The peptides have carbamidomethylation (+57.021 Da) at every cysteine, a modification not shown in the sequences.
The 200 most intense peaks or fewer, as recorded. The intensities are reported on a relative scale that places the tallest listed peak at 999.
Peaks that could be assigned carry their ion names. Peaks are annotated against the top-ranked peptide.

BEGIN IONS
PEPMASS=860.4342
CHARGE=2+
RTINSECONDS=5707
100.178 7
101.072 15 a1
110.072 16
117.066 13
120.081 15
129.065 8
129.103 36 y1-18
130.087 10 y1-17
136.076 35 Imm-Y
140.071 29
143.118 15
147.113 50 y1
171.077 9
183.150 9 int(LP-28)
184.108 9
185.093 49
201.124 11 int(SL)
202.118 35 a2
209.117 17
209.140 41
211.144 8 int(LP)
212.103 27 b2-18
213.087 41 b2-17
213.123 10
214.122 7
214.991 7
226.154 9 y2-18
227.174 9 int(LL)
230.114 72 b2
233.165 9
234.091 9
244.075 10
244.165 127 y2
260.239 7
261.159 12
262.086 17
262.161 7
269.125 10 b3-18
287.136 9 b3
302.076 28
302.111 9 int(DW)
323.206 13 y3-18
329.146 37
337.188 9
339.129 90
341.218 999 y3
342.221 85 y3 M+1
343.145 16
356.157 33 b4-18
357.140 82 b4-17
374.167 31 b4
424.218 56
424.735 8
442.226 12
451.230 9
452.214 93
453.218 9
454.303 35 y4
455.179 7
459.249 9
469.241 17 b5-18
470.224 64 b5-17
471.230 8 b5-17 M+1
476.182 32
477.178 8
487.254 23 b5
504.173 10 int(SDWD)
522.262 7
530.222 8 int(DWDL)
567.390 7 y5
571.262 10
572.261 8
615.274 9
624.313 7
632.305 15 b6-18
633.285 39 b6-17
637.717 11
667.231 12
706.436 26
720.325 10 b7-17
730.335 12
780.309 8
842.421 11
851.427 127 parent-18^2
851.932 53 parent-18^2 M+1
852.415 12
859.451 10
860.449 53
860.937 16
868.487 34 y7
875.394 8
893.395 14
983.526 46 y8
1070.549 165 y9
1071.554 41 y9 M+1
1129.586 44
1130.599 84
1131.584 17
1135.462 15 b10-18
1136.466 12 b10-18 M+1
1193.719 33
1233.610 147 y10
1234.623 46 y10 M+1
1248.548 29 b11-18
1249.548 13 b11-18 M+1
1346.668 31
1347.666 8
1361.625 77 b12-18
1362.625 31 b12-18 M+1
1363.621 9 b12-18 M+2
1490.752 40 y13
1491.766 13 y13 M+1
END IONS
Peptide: QTGSLYSDWDLLPPK
Match confidence: 99%
Modified residues: none
Formula: C79H118N18O25
Mass error: +1.3 ppm
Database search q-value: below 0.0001
Observed mass: 1718.854 Da
Order not fixed by the main ion series: Q1-T2, W9-D10

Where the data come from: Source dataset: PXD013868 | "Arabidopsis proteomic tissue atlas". Organism: Arabidopsis thaliana. Experimental condition: strain: Columbia-0; genotype: wild type. Digest: trypsin. How were the spectra acquired? On Q Exactive HF, using HCD.